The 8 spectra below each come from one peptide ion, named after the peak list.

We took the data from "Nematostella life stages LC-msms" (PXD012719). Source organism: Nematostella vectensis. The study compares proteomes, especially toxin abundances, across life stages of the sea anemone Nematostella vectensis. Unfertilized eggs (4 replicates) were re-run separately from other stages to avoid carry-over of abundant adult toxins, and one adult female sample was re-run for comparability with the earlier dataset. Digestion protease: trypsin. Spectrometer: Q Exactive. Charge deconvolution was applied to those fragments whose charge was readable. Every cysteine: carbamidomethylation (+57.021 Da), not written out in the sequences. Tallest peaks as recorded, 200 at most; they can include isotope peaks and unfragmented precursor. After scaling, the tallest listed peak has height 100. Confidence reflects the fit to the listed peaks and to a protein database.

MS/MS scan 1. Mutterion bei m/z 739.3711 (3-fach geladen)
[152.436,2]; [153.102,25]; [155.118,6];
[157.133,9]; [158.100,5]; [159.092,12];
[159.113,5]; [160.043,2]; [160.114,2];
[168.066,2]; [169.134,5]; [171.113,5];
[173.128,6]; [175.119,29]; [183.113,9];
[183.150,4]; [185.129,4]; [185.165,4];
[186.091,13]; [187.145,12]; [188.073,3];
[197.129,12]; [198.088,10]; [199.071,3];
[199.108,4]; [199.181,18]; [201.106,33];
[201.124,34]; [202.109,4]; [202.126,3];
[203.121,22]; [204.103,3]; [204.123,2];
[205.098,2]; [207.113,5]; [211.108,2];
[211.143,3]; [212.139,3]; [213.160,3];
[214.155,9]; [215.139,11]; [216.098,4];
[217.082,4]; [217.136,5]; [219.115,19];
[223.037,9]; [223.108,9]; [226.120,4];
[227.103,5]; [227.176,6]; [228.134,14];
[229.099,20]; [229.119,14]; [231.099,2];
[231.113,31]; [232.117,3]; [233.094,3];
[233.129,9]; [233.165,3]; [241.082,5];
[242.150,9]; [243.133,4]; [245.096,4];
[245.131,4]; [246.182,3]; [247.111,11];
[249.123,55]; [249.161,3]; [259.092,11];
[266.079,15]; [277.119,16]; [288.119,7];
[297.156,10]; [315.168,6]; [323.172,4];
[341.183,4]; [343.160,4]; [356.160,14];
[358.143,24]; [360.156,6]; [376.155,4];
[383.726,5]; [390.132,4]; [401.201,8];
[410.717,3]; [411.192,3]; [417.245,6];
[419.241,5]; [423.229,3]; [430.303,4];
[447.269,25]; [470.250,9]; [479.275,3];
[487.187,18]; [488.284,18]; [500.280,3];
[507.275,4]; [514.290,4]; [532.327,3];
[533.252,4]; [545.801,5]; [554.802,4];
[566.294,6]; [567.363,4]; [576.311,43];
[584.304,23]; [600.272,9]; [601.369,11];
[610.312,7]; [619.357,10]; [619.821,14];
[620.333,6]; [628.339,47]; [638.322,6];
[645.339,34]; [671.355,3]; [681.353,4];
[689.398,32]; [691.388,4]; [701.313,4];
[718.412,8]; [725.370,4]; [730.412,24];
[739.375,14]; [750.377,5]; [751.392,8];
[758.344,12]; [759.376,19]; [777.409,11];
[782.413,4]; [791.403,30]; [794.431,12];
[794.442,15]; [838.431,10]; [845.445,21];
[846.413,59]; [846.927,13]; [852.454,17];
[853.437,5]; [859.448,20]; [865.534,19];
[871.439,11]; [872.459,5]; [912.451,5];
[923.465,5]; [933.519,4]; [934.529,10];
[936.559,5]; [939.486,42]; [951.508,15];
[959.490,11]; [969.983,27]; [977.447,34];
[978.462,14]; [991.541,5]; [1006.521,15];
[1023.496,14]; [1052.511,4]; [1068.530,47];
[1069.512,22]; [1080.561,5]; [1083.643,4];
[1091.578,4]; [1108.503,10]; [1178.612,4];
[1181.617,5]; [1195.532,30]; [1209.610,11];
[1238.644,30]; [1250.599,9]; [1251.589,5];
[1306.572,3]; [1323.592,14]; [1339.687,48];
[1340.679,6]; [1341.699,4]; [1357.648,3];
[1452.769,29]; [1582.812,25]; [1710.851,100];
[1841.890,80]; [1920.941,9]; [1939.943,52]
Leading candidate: QILDNPIVQSMMSNPELMR
Probability correct: 90%
Not ruled out: -
Assigned peaks: 175.119 [y1]; 214.155 [a2]; 242.150 [b2]; 323.172 [y5^2]; 419.241 [y3]; 566.294 [b5-H2O]; 584.304 [b5]; 645.339 [y5]; 681.353 [b6]; 759.376 [y6]; 777.409 [b7-NH3]; 794.442 [b7]; 846.413 [y7]; 977.447 [y8]; 1091.578 [b10-NH3]; 1108.503 [y9]; 1195.532 [y10]; 1306.572 [y11-NH3]; 1323.592 [y11]

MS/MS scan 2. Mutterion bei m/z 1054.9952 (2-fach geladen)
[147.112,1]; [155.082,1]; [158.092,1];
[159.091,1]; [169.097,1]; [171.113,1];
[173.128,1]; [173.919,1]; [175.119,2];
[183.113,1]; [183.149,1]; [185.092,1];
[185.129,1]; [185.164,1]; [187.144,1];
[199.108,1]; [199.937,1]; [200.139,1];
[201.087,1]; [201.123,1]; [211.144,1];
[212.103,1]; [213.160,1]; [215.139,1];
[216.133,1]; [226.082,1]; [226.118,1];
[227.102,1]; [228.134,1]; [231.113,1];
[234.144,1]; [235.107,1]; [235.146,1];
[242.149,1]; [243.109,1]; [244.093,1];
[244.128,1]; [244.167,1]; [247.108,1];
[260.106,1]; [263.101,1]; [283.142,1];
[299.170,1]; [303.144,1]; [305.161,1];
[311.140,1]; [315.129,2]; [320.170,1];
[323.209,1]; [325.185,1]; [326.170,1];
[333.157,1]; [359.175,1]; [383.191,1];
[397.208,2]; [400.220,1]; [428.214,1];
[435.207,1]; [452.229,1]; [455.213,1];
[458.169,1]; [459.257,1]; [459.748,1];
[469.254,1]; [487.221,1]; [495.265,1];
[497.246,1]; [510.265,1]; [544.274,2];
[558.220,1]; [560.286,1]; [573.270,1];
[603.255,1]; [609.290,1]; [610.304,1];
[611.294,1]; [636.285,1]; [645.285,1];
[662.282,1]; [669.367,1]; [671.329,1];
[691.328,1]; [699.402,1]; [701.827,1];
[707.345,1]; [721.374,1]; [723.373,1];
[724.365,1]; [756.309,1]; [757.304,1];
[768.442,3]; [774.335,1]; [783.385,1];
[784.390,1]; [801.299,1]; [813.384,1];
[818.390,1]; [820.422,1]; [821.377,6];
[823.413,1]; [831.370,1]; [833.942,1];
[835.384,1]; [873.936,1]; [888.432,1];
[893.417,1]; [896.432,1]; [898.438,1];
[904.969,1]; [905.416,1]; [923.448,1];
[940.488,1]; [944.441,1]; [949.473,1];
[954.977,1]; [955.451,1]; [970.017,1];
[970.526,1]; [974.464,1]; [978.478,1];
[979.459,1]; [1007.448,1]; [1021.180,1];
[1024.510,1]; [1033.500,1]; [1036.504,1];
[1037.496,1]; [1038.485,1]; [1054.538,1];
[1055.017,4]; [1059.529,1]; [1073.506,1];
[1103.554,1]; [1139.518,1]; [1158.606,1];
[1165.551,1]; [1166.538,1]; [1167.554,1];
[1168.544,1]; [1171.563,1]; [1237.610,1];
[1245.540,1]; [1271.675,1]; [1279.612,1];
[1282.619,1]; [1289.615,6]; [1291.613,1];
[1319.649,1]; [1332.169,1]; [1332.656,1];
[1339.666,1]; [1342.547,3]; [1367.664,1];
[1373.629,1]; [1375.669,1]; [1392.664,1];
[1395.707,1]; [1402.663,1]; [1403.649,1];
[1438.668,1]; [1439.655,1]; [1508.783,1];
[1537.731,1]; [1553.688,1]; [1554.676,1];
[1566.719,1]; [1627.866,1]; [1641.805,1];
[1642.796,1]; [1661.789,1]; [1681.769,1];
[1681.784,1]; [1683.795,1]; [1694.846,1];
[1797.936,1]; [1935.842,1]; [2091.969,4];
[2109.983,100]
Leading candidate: AENIKDCLESELYFYSK
Probability correct: 90%
Not ruled out: -
Assigned peaks: 147.112 [y1]; 201.087 [b2]; 216.133 [y2-H2O]; 234.144 [y2]; 235.146 [y2 M+1]; 315.129 [b3]; 397.208 [y3]; 400.220 [a4]; 428.214 [b4]; 544.274 [y4]; 636.285 [b11-H2O^2]; 645.285 [b11^2]; 671.329 [b6]; 701.827 [b12^2]; 707.345 [y5]; 820.422 [y6]; 831.370 [b7]; 944.441 [b8]; 949.473 [y7]; 1036.504 [y8]; 1553.688 [y12]; 1681.784 [y13]

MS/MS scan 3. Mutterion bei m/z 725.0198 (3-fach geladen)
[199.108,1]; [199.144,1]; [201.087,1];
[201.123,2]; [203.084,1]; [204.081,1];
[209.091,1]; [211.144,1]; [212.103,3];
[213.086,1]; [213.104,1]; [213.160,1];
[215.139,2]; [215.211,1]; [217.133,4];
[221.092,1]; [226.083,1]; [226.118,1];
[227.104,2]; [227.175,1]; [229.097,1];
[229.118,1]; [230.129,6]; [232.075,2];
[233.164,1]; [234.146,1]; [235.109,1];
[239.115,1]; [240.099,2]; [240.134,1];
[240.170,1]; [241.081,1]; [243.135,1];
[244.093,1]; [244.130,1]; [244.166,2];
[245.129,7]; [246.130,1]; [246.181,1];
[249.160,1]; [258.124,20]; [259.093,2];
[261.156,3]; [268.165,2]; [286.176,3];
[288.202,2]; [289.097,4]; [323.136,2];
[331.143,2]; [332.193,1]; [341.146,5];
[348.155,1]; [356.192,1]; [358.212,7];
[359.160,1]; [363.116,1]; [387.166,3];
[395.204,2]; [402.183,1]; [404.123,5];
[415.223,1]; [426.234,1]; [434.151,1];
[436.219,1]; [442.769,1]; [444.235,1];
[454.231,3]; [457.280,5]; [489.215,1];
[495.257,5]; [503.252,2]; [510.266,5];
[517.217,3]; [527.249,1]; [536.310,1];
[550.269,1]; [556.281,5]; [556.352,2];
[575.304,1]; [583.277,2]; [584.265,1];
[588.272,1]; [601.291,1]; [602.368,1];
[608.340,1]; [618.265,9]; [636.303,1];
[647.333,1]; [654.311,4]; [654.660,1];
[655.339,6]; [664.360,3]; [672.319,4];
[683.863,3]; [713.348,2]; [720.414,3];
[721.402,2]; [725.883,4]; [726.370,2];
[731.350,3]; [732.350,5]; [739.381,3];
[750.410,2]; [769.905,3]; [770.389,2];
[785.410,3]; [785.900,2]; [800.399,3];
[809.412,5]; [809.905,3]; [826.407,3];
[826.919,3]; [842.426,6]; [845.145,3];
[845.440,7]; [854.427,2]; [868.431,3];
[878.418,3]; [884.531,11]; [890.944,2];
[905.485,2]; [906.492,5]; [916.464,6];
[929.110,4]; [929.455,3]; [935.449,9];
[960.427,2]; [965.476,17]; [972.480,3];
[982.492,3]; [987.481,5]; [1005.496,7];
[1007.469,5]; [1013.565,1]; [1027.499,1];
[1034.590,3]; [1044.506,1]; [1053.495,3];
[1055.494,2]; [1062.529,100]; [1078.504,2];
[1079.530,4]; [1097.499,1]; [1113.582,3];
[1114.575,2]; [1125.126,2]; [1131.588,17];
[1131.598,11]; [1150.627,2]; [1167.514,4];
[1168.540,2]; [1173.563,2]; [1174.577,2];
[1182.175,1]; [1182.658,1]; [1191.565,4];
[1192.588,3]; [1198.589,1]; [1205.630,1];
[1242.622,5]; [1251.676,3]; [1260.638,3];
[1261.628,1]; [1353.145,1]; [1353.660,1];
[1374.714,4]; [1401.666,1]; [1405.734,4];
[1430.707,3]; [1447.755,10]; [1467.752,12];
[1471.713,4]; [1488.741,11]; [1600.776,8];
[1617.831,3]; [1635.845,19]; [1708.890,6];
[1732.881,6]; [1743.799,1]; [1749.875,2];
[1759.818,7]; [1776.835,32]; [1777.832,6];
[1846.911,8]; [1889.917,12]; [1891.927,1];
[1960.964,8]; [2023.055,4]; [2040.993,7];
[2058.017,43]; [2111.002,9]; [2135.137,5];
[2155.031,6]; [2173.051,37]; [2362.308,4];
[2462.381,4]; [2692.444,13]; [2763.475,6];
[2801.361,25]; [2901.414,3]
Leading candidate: DPNNYEKYDKEIQEFLK
Probability correct: 90%
Not ruled out: -
Assigned peaks: 213.086 [b2]; 536.310 [y4]; 575.304 [y9^2]; 647.333 [y5-NH3]; 664.360 [y5]; 785.410 [y12^2]; 906.492 [y7]; 972.480 [y15-NH3^2]; 1034.590 [y8]; 1131.598 [y9-H2O]; 1732.881 [y13]; 1846.911 [y14]; 1960.964 [y15]; 2040.993 [y16-NH3]; 2058.017 [y16]; 2173.051 [p]

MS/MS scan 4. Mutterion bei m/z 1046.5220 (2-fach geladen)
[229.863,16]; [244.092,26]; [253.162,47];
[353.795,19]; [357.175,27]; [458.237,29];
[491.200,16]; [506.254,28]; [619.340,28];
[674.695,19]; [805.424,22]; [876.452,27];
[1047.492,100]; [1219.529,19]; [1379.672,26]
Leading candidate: QDIQDLQDLFAWLGSSQK
Probability correct: 90%
Not ruled out: -
Assigned peaks: 244.092 [b2]; 357.175 [b3]; 506.254 [y5]; 619.340 [y6]; 805.424 [y7]; 876.452 [y8]; 1379.672 [y12]

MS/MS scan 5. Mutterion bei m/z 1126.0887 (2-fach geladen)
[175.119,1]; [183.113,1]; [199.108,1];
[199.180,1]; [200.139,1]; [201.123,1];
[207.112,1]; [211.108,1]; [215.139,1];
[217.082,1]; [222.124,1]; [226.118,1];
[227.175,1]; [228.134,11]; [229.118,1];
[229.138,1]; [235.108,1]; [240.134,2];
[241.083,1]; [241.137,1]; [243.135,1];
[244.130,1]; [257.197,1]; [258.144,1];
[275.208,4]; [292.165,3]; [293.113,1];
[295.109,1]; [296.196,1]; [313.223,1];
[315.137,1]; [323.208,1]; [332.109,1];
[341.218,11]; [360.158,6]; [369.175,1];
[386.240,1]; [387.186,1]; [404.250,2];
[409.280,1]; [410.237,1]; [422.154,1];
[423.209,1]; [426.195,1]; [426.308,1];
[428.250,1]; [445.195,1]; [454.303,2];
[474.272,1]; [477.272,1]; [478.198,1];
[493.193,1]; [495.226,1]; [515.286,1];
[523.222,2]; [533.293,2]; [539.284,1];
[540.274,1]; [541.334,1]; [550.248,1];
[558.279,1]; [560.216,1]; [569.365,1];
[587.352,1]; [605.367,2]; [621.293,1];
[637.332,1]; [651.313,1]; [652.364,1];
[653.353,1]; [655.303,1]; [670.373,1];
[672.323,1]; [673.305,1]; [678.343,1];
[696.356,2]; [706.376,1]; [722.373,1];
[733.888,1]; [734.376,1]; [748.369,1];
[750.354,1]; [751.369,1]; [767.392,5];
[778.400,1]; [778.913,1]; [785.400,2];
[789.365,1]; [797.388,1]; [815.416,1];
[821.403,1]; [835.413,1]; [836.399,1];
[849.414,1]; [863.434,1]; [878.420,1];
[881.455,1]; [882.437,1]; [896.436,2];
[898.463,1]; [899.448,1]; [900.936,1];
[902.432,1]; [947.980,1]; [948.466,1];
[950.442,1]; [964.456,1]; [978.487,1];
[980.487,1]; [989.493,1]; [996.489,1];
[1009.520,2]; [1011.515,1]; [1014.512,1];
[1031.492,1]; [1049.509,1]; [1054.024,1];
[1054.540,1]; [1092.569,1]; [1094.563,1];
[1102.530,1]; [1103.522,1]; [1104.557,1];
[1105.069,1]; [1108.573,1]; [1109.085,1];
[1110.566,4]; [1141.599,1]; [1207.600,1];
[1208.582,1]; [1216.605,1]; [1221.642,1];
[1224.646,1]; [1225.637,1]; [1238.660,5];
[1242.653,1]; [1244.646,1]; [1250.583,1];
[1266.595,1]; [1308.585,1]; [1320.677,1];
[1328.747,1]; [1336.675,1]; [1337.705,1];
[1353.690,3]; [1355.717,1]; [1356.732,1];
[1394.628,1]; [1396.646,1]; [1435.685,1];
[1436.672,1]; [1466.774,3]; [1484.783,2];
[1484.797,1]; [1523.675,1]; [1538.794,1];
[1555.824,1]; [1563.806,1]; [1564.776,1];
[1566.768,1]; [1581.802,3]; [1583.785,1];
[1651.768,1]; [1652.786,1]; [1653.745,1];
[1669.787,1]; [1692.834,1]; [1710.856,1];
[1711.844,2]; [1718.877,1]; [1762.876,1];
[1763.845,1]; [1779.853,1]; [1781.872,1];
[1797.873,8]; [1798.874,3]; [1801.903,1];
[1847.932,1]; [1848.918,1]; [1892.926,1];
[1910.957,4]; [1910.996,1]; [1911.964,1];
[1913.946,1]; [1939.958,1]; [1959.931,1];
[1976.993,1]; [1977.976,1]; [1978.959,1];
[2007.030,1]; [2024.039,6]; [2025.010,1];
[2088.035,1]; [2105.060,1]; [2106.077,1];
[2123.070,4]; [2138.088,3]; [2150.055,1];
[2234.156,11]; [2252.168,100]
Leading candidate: INLLSEDLDKTLEAYEEKK
Probability correct: 99%
Not ruled out: -
Assigned peaks: 183.113 [int. LS-H2O]; 199.180 [int. LL-CO]; 200.139 [a2]; 201.123 [int. LS]; 207.112 [int. AY-CO]; 211.108 [b2-NH3]; 215.139 [int. TL]; 217.082 [int. SE]; 227.175 [int. LL]; 228.134 [b2]; 229.118 [int. DL]; 229.138 [b2 M+1]; 235.108 [int. AY]; 240.134 [int. EK-H2O]; 241.137 [int. EK-H2O M+1]; 243.135 [int. LE]; 244.130 [int. DK]; 257.197 [y2-H2O]; 258.144 [int. EK]; 275.208 [y2]; 293.113 [int. YE]; 313.223 [a3]; 323.208 [b3-H2O]; 332.109 [int. SED]; 341.218 [b3]; 369.175 [int. EEK-H2O]; 386.240 [y3-H2O]; 387.186 [int. EEK]; 404.250 [y3]; 422.154 [int. YEE]; 426.308 [a4]; 428.250 [int. NLLS]; 445.195 [int. LSED]; 454.303 [b4]; 493.193 [int. EAYE]; 515.286 [y4-H2O]; 533.293 [y4]; 541.334 [b5]; 550.248 [int. YEEK]; 652.364 [b6-H2O]; 653.353 [b6-NH3]; 670.373 [b6]; 678.343 [y5-H2O]; 696.356 [y5]; 733.888 [y12^2]; 734.376 [b13-NH3^2]; 767.392 [y6]; 785.400 [b7]; 878.420 [y7-H2O]; 881.455 [b8-NH3]; 896.436 [y7]; 899.448 [y15^2]; 996.489 [b9-NH3]; 1009.520 [y8]; 1110.566 [y9]; 1221.642 [y10-NH3]; 1224.646 [b11-H2O]; 1225.637 [b11-NH3]; 1238.660 [y10]; 1242.653 [b11]; 1353.690 [y11]; 1466.774 [y12]; 1484.783 [b13]; 1538.794 [b14-NH3]; 1555.824 [b14]; 1564.776 [y13-NH3]; 1581.802 [y13]; 1692.834 [y14-H2O]; 1710.856 [y14]; 1718.877 [b15]; 1779.853 [y15-H2O]; 1797.873 [y15]; 1798.874 [y15 M+1]; 1847.932 [b16]; 1910.957 [y16]; 1911.964 [y16 M+1]; 1959.931 [b17-NH3]; 2007.030 [y17-NH3]; 2024.039 [y17]; 2088.035 [b18-NH3]; 2105.060 [b18]; 2106.077 [b18 M+1]; 2138.088 [y18]

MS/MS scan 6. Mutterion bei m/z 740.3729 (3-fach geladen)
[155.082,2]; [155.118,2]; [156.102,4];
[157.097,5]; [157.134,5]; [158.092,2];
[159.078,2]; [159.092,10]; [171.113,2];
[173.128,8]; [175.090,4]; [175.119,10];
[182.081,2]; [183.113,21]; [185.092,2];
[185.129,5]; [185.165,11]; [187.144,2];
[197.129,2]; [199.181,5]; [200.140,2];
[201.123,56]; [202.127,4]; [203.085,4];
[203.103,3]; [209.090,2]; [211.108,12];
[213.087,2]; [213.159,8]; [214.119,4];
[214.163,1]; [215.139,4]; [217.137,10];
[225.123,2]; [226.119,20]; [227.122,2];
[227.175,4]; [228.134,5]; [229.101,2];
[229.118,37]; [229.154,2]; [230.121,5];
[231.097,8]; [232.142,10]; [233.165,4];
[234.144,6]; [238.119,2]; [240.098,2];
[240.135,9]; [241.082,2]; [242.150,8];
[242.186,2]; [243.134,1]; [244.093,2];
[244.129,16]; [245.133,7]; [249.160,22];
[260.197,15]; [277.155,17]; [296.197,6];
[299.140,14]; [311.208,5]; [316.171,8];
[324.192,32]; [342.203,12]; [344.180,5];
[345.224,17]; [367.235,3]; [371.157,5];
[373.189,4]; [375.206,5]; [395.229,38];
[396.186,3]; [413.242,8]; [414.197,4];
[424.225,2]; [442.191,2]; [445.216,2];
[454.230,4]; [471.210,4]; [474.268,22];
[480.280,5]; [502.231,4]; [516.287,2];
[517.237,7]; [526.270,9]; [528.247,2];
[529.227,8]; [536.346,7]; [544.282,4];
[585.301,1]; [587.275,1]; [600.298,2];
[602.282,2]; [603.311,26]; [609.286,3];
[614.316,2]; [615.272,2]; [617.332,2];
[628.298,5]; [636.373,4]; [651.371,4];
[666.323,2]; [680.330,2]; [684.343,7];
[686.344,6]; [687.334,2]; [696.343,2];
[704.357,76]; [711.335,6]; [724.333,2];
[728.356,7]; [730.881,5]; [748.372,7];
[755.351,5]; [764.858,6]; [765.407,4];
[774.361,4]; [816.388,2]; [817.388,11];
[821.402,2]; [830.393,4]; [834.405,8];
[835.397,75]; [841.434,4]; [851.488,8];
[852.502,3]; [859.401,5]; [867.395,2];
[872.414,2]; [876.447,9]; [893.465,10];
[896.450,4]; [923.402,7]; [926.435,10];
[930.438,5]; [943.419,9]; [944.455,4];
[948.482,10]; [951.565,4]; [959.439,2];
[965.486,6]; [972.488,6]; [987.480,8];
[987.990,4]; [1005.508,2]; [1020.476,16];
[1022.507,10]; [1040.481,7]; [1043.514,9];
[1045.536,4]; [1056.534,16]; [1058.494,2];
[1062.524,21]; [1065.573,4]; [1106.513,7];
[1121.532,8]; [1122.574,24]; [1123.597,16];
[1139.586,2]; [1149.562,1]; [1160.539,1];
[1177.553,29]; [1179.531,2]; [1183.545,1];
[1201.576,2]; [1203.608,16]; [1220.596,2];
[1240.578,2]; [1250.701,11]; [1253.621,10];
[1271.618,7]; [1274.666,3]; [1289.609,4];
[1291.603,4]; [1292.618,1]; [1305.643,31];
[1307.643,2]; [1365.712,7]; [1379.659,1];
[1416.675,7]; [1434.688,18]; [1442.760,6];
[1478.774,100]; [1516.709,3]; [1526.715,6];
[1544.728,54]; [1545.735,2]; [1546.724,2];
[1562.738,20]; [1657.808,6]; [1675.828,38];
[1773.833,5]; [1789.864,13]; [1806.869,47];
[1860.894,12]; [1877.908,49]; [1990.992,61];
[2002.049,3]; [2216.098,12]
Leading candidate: EVLAMIQEKDNLMTEELGR
Probability correct: 99%
Not ruled out: -
Assigned peaks: 157.134 [int. LA-CO]; 158.092 [y1-NH3]; 171.113 [int. LG]; 175.090 [int. AM-CO]; 175.119 [y1]; 185.129 [int. LA]; 185.165 [int. VL-CO]; 200.140 [int. NL-CO]; 201.123 [a2]; 202.127 [a2 M+1]; 203.085 [int. AM]; 203.103 [int. TE-CO]; 211.108 [b2-H2O]; 213.087 [int. TE-H2O]; 213.159 [int. VL]; 214.163 [int. VL M+1]; 215.139 [int. EL-CO]; 217.137 [int. MI-CO]; 225.123 [int. EL-H2O]; 228.134 [int. NL]; 229.118 [b2]; 230.121 [b2 M+1]; 231.097 [int. TE]; 232.142 [y2]; 242.150 [int. IQ]; 243.134 [int. EL]; 244.129 [int. KD]; 245.133 [int. MI]; 316.171 [int. LAM]; 324.192 [b3-H2O]; 342.203 [b3]; 345.224 [y3]; 373.189 [int. MIQ]; 395.229 [b4-H2O]; 413.242 [b4]; 474.268 [y4]; 502.231 [int. MIQE]; 516.287 [a5]; 526.270 [b5-H2O]; 544.282 [b5]; 585.301 [y5-H2O]; 603.311 [y5]; 684.343 [b12-NH3^2]; 686.344 [y6-H2O]; 687.334 [y6-NH3]; 704.357 [y6]; 817.388 [y7-H2O]; 835.397 [y7]; 896.450 [b8-H2O]; 948.482 [y8]; 987.480 [y17-NH3^2]; 987.990 [y17-NH3^2 M+1]; 1045.536 [y18^2]; 1062.524 [y9]; 1139.586 [b10-H2O]; 1177.553 [y10]; 1253.621 [b11-H2O]; 1271.618 [b11]; 1305.643 [y11]; 1416.675 [y12-H2O]; 1434.688 [y12]; 1544.728 [y13-H2O]; 1545.735 [y13-H2O M+1]; 1562.738 [y13]; 1657.808 [y14-H2O]; 1675.828 [y14]; 1806.869 [y15]; 1860.894 [y16-NH3]; 1877.908 [y16]; 1990.992 [y17]

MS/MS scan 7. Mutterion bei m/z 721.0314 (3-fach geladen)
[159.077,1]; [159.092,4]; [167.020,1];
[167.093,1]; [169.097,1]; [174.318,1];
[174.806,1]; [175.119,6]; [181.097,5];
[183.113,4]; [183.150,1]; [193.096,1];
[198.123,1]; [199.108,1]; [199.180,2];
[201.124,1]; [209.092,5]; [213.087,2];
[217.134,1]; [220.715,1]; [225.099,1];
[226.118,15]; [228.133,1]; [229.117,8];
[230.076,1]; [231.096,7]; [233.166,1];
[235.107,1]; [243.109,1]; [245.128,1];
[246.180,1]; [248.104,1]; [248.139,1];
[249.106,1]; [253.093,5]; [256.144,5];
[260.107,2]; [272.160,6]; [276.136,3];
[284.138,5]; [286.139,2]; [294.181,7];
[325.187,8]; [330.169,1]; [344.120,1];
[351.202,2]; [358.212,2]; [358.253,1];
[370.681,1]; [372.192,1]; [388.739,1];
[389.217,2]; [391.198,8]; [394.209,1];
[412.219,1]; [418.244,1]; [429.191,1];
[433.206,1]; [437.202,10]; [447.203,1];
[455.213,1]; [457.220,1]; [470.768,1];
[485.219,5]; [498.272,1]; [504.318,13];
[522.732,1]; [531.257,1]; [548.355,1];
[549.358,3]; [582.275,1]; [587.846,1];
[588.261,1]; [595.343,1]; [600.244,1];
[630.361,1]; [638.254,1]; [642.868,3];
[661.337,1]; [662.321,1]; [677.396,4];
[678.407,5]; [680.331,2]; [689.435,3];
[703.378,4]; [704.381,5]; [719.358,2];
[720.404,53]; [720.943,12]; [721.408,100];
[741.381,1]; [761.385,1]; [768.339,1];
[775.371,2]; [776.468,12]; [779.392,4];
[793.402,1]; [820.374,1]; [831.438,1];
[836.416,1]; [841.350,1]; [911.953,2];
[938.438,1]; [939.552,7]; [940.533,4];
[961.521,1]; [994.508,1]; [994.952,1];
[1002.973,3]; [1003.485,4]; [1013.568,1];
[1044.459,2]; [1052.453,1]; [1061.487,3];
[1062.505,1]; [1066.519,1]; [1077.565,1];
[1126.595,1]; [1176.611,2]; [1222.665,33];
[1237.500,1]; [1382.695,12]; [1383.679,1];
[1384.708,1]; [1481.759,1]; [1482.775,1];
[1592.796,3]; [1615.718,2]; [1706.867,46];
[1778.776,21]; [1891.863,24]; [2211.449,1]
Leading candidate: EPLDPQVCPWYSGKPFLK
Probability correct: 90%
Not ruled out: -
Assigned peaks: 159.092 [immonium W]; 199.108 [a2]; 209.092 [b2-H2O]; 325.187 [int. PQV]; 358.212 [int. PFL]; 388.739 [y7^2]; 437.202 [b4-H2O]; 447.203 [int. PWY]; 455.213 [b4]; 485.219 [int. PQVC]; 504.318 [y4]; 662.321 [b6-H2O]; 680.331 [b6]; 689.435 [y6]; 741.381 [y12^2]; 761.385 [b7-H2O]; 776.468 [y7]; 779.392 [b7]; 820.374 [b14-H2O^2]; 1222.665 [y10]; 1382.695 [y11]; 1481.759 [y12]; 1482.775 [y12 M+1]; 1592.796 [y13-NH3]; 1706.867 [y14]

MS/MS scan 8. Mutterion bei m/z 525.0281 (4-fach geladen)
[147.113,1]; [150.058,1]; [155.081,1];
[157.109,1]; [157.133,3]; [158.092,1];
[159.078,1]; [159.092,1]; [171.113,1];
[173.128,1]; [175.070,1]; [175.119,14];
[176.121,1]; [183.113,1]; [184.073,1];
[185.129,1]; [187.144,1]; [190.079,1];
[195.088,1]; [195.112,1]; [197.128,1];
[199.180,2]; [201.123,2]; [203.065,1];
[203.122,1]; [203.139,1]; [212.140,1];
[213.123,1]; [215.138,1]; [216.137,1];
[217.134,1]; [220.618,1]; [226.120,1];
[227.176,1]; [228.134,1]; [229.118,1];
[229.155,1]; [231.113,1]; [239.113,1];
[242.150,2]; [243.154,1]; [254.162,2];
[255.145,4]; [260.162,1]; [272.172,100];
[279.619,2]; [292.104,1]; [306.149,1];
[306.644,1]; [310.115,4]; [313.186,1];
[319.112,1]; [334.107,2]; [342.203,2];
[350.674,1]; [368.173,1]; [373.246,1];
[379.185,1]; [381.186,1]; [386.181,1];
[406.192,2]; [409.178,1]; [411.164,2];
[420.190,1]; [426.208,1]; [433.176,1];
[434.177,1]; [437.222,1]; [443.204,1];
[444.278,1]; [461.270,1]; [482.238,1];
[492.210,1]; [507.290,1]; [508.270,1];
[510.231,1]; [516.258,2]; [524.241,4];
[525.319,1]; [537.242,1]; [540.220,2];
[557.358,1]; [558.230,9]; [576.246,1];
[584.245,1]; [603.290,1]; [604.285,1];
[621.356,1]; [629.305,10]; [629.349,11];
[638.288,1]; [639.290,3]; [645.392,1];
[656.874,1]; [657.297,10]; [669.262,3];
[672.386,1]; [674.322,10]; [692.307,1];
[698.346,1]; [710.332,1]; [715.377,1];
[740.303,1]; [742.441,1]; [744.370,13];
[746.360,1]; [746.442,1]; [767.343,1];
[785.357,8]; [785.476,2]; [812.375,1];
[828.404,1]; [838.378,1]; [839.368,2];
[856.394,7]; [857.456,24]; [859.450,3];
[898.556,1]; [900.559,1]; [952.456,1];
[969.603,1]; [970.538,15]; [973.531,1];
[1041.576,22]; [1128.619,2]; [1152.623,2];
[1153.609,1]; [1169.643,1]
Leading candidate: FTHGDVQALLDLLMRDPR
Probability correct: 90%
Not ruled out: -
Assigned peaks: 157.109 [y1-H2O]; 157.133 [int. AL-CO]; 158.092 [y1-NH3]; 175.119 [y1]; 176.121 [y1 M+1]; 185.129 [int. AL]; 195.088 [int. HG]; 199.180 [int. LL-CO]; 201.123 [int. LD-CO]; 227.176 [int. LL]; 228.134 [int. VQ]; 229.118 [int. LD]; 231.113 [b2-H2O]; 239.113 [int. TH]; 254.162 [y2-H2O]; 255.145 [y2-NH3]; 272.172 [y2]; 279.619 [b5^2]; 310.115 [int. HGD]; 313.186 [int. QAL]; 342.203 [int. LLD]; 368.173 [b3-H2O]; 386.181 [b3]; 411.164 [int. THGD]; 420.190 [b8-NH3^2]; 443.204 [b4]; 508.270 [y8^2]; 516.258 [int. LMRD]; 540.220 [b5-H2O]; 558.230 [b5]; 621.356 [y10^2]; 629.305 [a6]; 639.290 [b6-H2O]; 656.874 [y11^2]; 657.297 [b6]; 767.343 [b7-H2O]; 785.357 [b7]; 828.404 [a8]; 838.378 [b8-H2O]; 839.368 [b8-NH3]; 856.394 [b8]; 952.456 [b9-NH3]; 1128.619 [y9]